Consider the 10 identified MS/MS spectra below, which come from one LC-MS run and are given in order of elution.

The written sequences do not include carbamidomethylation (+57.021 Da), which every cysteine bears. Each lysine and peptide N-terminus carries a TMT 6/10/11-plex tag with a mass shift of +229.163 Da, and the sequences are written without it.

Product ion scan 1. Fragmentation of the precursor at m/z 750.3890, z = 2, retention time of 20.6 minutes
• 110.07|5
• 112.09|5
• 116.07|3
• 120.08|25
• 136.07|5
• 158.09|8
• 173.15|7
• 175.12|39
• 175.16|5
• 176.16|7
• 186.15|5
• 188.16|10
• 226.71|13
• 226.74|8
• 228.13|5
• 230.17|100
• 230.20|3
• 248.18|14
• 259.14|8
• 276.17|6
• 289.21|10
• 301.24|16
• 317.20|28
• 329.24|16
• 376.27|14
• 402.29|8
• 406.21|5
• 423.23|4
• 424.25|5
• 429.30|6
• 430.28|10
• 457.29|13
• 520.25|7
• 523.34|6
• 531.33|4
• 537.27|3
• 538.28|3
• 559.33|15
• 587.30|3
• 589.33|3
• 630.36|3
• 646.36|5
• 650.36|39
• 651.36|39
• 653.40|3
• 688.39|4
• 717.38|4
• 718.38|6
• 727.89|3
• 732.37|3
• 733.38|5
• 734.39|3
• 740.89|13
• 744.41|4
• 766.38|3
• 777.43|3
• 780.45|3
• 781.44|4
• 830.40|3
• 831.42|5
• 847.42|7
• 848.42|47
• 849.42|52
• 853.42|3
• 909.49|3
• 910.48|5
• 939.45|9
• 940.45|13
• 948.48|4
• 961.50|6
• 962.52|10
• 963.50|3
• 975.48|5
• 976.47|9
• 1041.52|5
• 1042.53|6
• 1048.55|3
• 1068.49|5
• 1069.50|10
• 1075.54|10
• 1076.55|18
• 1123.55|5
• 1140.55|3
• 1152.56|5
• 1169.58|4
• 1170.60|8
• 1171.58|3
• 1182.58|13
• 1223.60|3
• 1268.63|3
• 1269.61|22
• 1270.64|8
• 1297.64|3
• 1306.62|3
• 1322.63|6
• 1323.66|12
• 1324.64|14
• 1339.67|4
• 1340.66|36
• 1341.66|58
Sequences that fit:
#1 SIESSDLNFTR selected as M+2 (near certain)
Molecular formula: C61[13C]4H105N16[15N]O23
Cleavages seen: 9 of 10
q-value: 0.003
Order taken from the database: S5-D6
Peak annotations:
tag ion	230.17
b6 isotope	849.42
b6	848.42
y5 isotope	651.36
y1	175.12
y5	650.36
b1	317.20
imm. F	120.08
b8 isotope	1076.55
b3	559.33
b10 isotope	1324.64
y8 isotope	940.45
b10	1323.66
b8	1075.54
y9 isotope	1069.50
a1	289.21
b2	430.28
y8	939.45
y2-NH3	259.14
y1-NH3	158.09
a2	402.29
y4-NH3	520.25
b7	961.50
y2	276.17
b4	646.36
imm. R-NH3	112.09
y9	1068.49
y3-NH3	406.21
y3	423.23
a3	531.33
b6-H2O	830.40
b10-NH3	1306.62

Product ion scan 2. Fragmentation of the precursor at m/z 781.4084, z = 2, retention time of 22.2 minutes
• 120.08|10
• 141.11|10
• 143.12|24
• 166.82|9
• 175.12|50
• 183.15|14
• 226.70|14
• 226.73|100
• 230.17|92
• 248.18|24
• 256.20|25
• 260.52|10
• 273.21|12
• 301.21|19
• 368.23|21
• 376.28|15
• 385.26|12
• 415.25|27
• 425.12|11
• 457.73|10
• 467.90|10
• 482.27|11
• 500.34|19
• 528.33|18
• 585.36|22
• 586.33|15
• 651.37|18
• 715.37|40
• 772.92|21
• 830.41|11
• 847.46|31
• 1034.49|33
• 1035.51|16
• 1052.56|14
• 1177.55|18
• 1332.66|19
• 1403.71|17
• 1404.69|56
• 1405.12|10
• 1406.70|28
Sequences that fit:
#1 ANIGFDESNPIR (near certain)
Molecular formula: C65[13C]4H109N18[15N]O22
Precursor error: -4.9 ppm
Cleavages seen: 9 of 11
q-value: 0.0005
Order taken from the database: S8-N9, P10-I11
Peak annotations:
tag ion	230.17
y1	175.12
y6	715.37
y9	1034.49
b6	847.46
b2	415.25
b4	585.36
prec-NH3^2	772.92
y3-NH3	368.23
b1	301.21
a3	500.34
b3	528.33
b9	1177.55
y5	586.33
y3	385.26
a1	273.21
y7	830.41
y4-NH3	482.27
imm. F	120.08

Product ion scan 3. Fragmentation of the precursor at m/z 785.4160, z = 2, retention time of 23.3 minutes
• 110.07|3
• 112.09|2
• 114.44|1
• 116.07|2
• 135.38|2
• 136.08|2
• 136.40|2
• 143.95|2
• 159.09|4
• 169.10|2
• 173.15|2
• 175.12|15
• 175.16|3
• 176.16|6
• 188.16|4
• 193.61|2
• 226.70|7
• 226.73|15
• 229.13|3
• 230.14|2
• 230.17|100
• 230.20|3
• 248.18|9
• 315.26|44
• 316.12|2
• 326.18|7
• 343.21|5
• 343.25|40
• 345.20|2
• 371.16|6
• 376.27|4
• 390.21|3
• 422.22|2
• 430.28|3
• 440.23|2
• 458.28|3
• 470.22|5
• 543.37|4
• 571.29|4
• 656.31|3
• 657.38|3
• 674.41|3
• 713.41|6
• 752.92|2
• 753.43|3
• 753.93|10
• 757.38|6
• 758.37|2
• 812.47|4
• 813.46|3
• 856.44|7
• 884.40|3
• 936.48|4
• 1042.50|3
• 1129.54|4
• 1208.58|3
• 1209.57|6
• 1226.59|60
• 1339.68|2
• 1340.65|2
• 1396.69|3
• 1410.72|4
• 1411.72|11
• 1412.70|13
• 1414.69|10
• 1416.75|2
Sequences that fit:
#1 IPSGEVWGGNPAR selected as M+1 (very likely)
Molecular formula: C67[13C]4H110N19[15N]O20
Cleavages seen: 8 of 12
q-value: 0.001
Order taken from the database: G4-E5, G8-N10, P11-A12
Peak annotations:
tag ion	230.17
a1	315.26
b1	343.25
y1	175.12
y3-NH3	326.18
y8	856.44
int. PSGE	371.16
b5	713.41
y7	757.38
int. PSGEV	470.22
y3	343.21
b6	812.47
y6	571.29
imm. W	159.09
y11	1129.54
int. PSGEVW	656.31
y10	1042.50
y2-NH3	229.13
y4-NH3	440.23
imm. R-NH3	112.09
y7 isotope	758.37
int. PA	169.10

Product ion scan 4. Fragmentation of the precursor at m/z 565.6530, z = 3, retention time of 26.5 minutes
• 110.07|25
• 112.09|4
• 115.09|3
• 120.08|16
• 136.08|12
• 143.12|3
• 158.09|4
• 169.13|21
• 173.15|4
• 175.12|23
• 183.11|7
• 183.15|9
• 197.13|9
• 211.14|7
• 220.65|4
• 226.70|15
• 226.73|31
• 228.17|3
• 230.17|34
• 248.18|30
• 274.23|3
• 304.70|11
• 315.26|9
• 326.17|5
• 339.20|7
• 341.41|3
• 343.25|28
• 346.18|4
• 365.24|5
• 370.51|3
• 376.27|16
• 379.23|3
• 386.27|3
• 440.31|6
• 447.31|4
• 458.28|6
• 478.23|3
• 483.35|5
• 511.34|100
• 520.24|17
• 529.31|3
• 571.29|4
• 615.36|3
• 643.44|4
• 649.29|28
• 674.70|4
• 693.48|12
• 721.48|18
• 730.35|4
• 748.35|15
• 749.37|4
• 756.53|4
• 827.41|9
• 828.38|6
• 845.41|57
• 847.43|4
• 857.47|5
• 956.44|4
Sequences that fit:
#1 LPAPLQPVESSGNR selected as M+1 (near certain)
Molecular formula: C71[13C]4H125N20[15N]O23
Cleavages seen: 10 of 13
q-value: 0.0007
Order taken from the database: P4-L5, G12-N13
Peak annotations:
b3	511.34
y8	845.41
tag ion	230.17
b1	343.25
y6	649.29
y1	175.12
int. PV-CO	169.13
b5	721.48
y5	520.24
y7	748.35
a5	693.48
a1	315.26
int. PV	197.13
int. PL-CO	183.15
int. PLQ	339.20
int. PL	211.14
b2	440.31
y8-NH3	828.38
a3	483.35
int. PVE	326.17
imm. R-NH3	112.09
y1-NH3	158.09
y3	346.18
y7-H2O	730.35
y9-NH3	956.44
y9-H2O^2	478.23
int. PAPL	379.23

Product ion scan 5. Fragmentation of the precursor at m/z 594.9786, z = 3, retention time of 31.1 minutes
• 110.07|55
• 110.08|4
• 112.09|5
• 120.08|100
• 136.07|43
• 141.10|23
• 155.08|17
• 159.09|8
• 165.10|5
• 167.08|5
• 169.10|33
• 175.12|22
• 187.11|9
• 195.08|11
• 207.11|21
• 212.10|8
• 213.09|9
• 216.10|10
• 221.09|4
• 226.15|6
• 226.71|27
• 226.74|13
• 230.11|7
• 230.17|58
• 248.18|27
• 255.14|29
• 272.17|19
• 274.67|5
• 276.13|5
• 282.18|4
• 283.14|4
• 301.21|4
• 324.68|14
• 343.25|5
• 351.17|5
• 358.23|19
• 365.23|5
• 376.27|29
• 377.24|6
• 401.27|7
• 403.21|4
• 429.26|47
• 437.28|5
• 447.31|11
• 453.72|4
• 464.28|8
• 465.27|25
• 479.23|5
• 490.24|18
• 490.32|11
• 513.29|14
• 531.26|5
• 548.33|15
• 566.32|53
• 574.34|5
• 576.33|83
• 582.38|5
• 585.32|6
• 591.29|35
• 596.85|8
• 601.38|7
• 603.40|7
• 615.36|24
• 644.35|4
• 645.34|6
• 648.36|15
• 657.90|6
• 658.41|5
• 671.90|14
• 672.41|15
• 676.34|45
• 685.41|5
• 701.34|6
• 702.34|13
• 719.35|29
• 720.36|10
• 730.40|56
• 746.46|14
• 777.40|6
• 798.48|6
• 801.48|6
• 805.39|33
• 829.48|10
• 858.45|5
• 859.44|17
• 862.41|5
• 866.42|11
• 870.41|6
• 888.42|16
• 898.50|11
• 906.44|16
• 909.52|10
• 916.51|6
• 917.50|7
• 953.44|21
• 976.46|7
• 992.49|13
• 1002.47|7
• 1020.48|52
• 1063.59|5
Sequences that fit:
#1 QAFPGVSFQTSMPR selected as M+1 (near certain)
Molecular formula: C77[13C]4H125N20[15N]O22S
Cleavages seen: 12 of 13
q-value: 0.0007
Order taken from the database: P4-G5
Peak annotations:
imm. F	120.08
b3	576.33
tag ion	230.17
b5	730.40
b2	429.26
y5	591.29
y6	719.35
y2-NH3	255.14
y1	175.12
y8	953.44
y2	272.17
b1	358.23
y4	490.24
a3	548.33
y6-H2O isotope	702.34
y7	866.42
b7-H2O	898.50
b6	829.48
y6 isotope	720.36
b7 isotope	917.50
a6	801.48
y6-H2O	701.34
b7	916.51
imm. R-NH3	112.09
y6-H2O^2	351.17
y3	403.21

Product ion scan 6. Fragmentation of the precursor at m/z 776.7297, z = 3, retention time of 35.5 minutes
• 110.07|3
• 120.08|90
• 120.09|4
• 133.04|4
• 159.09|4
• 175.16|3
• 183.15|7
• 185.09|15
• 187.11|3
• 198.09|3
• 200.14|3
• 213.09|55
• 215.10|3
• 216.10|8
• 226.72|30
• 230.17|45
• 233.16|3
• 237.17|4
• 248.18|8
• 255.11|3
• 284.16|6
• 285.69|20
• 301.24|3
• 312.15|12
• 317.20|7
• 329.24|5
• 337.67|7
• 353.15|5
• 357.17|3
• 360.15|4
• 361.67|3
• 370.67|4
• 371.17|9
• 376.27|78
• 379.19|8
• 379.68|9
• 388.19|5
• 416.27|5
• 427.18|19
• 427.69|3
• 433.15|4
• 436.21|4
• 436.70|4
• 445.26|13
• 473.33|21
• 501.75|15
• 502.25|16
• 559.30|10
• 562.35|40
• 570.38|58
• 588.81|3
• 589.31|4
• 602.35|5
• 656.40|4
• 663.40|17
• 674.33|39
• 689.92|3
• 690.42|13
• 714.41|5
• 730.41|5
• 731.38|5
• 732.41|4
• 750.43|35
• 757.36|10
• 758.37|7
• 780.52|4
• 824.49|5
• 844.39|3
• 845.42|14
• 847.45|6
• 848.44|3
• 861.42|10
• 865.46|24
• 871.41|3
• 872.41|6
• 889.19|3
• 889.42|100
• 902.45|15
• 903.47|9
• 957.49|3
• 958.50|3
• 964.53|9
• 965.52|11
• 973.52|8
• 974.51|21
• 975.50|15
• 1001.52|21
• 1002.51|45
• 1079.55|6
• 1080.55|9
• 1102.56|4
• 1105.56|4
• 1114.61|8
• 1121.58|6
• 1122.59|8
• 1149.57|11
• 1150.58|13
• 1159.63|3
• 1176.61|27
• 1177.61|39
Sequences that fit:
#1 SQNDTNLFPDVDSTWK selected as M+3 (near certain)
Molecular formula: C97[13C]8H159N23[15N]2O34
Cleavages seen: 14 of 15
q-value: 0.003
Order taken from the database: T5-N6
Peak annotations:
b6	889.42
imm. F	120.08
y1	376.27
int. PD	213.09
b7	1002.51
tag ion	230.17
y2	562.35
y8 isotope	1177.61
b4	674.33
y4	750.43
y8	1176.61
y5	865.46
a7	974.51
int. PDVD	427.18
y3	663.40
a7 isotope	975.50
int. PD-CO	185.09
b8 isotope	1150.58
b2	445.26
int. PDV	312.15
y6 isotope	965.52
b8	1149.57
b5-H2O	757.36
b3	559.30
a6	861.42
y7 isotope	1080.55
y6	964.53
int. TN	216.10
a8 isotope	1122.59
b1	317.20
b5-H2O isotope	758.37
b6-H2O isotope	872.41
a8	1121.58
y5-H2O	847.45
y7	1079.55
imm. W	159.09
y8^2 isotope	589.31
int. FPD	360.15
int. DV	215.10
b6-H2O	871.41
int. TN-H2O	198.09
y8^2	588.81
int. DV-CO	187.11
y5-NH3	848.44

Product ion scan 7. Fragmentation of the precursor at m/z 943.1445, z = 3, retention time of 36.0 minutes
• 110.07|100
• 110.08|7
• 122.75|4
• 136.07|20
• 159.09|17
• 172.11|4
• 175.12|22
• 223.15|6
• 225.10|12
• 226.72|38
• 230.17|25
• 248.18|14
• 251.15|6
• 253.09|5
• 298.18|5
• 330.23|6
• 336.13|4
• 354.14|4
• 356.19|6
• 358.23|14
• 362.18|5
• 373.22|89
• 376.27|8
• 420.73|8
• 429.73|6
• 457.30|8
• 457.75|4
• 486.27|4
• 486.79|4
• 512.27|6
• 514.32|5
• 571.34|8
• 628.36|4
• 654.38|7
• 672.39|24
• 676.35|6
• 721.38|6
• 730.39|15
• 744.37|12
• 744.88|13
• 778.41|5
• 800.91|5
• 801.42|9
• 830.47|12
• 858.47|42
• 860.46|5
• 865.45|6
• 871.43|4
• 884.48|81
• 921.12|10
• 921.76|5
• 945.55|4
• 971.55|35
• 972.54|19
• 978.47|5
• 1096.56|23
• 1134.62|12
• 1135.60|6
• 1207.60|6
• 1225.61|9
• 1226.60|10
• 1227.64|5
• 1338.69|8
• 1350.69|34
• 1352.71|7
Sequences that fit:
#1 QVGGTWIYTDHIEPDPLSVDPTR selected as M+2 (near certain)
Molecular formula: C124[13C]4H194N31[15N]O40
Cleavages seen: 15 of 22
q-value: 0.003
Order taken from the database: T9-D10, P14-D15, P16-D20, P21-T22
Peak annotations:
imm. H	110.07
y3	373.22
y8	884.48
b6	858.47
b7	971.55
b10	1350.69
tag ion	230.17
b5	672.39
y10	1096.56
y1	175.12
imm. Y	136.07
b7 isotope	972.54
imm. W	159.09
b1	358.23
b11^2 isotope	744.88
int. DH-CO	225.10
b11^2	744.37
b8	1134.62
a6	830.47
y11 isotope	1226.60
y11	1225.61
b12^2 isotope	801.42
b2	457.30
y12	1338.69
b4	571.34
b5-H2O	654.38
int. HI	251.15
int. HI-CO	223.15
y3-NH3	356.19
int. PLSVD	512.27
y11-H2O	1207.60
a1	330.23
b13^2	865.45
int. PLS	298.18
b3	514.32
int. DH	253.09
b12^2	800.91
int. TDH-H2O	336.13
int. TDH	354.14

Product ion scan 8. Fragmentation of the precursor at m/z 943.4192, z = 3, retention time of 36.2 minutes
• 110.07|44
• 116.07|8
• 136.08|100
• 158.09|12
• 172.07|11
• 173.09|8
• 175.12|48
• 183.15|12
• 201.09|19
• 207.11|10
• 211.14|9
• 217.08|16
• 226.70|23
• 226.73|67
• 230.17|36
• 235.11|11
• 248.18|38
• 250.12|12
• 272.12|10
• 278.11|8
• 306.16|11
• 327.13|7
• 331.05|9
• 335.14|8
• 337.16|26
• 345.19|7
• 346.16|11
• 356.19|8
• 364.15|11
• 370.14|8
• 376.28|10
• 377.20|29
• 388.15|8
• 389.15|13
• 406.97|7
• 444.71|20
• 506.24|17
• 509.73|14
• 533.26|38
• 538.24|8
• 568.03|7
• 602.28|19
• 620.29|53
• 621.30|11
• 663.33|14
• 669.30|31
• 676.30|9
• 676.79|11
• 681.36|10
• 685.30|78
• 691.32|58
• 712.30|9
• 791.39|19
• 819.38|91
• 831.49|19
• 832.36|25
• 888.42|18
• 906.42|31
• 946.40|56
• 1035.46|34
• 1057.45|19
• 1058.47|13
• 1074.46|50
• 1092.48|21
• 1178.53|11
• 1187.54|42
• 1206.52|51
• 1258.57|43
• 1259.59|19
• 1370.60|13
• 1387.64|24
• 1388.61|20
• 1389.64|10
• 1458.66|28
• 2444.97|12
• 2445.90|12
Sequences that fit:
#1 DGMSAQSEGNYAEALQNYYEAMR selected as M+1 (near certain)
Molecular formula: C116[13C]4H180N31[15N]O43S2
Cleavages seen: 20 of 22
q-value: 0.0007
Order taken from the database: G2-M3, E13-A14
Peak annotations:
imm. Y	136.08
b6	819.38
b5	691.32
y7	946.40
b4	620.29
b10	1206.52
y8	1074.46
y1	175.12
y9	1187.54
b3	533.26
tag ion	230.17
b8	1035.46
b7	906.42
y5	669.30
y3	377.20
y12	1458.66
y6	832.36
y11	1387.64
b9	1092.48
y8-NH3	1057.45
a6	791.39
b4-H2O	602.28
int. AE	201.09
y4	506.24
int. SE	217.08
a5	663.33
y8-NH3 isotope	1058.47
y11-NH3	1370.60
y1-NH3	158.09
int. NY-CO	250.12
int. YAE	364.15
b4 isotope	621.30
int. YA	235.11
int. GN	172.07
y2	306.16
a10	1178.53
int. YA-CO	207.11
int. AEA	272.12
int. AE-CO	173.09
int. GNY	335.14
int. NY	278.11
int. SEGN	388.15
int. LQN	356.19
b1	345.19
int. YY	327.13

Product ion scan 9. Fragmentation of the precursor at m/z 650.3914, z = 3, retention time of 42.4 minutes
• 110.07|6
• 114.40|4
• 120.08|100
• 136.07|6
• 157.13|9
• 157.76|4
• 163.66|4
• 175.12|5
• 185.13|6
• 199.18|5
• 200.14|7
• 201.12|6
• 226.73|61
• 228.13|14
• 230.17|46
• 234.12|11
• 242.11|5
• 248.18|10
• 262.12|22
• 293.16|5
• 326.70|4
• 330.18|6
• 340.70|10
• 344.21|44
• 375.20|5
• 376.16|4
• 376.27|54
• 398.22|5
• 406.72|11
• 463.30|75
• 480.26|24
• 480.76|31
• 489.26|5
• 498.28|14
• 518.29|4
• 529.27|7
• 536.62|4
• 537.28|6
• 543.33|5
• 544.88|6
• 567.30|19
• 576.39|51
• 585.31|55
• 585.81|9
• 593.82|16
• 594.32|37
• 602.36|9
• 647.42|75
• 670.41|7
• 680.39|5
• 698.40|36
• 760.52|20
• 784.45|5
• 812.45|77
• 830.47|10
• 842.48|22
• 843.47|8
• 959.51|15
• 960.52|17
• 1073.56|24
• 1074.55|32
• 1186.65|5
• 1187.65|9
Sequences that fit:
#1 NPGSLNFNLIAISK selected as M+3 (very likely)
Molecular formula: C83[13C]8H150N20[15N]2O24
Cleavages seen: 12 of 13
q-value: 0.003
Order taken from the database: P2-G3
Peak annotations:
imm. F	120.08
b6	812.45
y4	647.42
y2	463.30
b4	585.31
y1	376.27
y3	576.39
tag ion	230.17
b1	344.21
b5	698.40
b8 isotope	1074.55
b8	1073.56
int. NF	262.12
y5	760.52
b4-H2O	567.30
b7 isotope	960.52
b7	959.51
int. LN	228.13
b3	498.28
int. NF-CO	234.12
int. IA-CO	157.13
b9 isotope	1187.65
a5	670.41
int. LN-CO	200.14
int. IA	185.13
int. SL	201.12
b5-H2O	680.39
a6	784.45
b9	1186.65
int. LNF	375.20
int. PGS	242.11
int. NFN	376.16

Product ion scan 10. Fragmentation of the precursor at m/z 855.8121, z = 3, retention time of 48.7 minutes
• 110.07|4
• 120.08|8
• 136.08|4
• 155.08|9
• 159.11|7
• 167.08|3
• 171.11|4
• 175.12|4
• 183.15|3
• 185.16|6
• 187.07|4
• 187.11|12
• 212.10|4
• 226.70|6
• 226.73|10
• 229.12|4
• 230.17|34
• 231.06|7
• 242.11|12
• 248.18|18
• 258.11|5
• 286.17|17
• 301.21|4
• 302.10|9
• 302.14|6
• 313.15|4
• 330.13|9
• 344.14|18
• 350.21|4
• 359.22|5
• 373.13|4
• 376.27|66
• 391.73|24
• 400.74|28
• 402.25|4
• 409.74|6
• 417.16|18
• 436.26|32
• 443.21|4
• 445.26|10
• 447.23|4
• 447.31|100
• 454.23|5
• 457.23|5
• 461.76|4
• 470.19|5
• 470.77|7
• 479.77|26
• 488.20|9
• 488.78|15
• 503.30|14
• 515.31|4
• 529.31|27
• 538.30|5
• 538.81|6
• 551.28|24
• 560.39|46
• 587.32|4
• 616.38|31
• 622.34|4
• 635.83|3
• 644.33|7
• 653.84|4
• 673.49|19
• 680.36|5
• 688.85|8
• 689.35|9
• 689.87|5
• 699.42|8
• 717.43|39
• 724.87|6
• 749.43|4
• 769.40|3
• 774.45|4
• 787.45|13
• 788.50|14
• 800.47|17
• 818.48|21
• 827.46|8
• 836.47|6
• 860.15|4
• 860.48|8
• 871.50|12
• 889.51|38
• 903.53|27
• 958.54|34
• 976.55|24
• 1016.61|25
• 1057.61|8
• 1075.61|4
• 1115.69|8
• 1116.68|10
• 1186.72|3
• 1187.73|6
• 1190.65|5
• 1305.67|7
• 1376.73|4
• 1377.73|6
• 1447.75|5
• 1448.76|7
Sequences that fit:
#1 ATTLTTASVDDAAVIDDLIAK selected as M+3 (near certain)
Molecular formula: C106[13C]8H194N24[15N]2O39
Cleavages seen: 20 of 20
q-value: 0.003
Order taken from the database: none
Peak annotations:
y2	447.31
y1	376.27
y3	560.39
b5	717.43
b7	889.51
tag ion	230.17
b8-H2O	958.54
b4	616.38
y6	903.53
y7	1016.61
b8	976.55
b6	818.48
y4	673.49
int. SVDD	417.16
int. IDD	344.14
b6-H2O	800.47
b3	503.30
y5	788.50
int. SV	187.11
b7-H2O	871.50
y8 isotope	1116.68
int. VDD	330.13
int. DDA	302.10
b5-H2O	699.42
y8	1115.69
b9-H2O	1057.61
int. SV-CO	159.11
b11	1305.67
b13 isotope	1448.76
int. DD	231.06
y9 isotope	1187.73
int. SVD	302.14
int. IDDL	457.23
b10	1190.65
b13	1447.75
int. DAA	258.11
int. VIDD	443.21
b2	402.25
int. ID	229.12
int. DA	187.07
b1	301.21
b9	1075.61
int. AV	171.11
int. DDAA	373.13
y9	1186.72

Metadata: Organism: Arabidopsis thaliana. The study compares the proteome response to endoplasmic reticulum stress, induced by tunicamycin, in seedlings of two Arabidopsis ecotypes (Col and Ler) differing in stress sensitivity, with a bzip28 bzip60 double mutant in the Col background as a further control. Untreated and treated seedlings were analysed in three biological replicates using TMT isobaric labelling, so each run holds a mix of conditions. Experimental condition: material: whole seedlings. The enzyme used for digestion was trypsin. Mass spectrometer: Q Exactive. Fragmentation method: HCD.